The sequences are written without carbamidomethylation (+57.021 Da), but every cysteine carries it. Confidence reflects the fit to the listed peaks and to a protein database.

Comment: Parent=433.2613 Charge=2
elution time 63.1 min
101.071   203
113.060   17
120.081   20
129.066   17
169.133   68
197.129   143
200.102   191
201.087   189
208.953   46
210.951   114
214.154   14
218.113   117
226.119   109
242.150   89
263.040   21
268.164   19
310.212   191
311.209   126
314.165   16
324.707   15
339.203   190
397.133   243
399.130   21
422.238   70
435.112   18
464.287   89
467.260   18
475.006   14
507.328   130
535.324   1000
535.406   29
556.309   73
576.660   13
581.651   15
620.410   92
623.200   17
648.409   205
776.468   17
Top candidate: no confident match
Precursor neutral mass: 864.508 Da

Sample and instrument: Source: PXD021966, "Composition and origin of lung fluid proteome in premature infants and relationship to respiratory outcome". The sample was obtained from Homo sapiens. Recorded for this sample: material: tracheal aspirate; clinical group: intubated premature infant with lung injury. Enzymatic digestion was performed using trypsin. Acquisition: HCD on Q Exactive.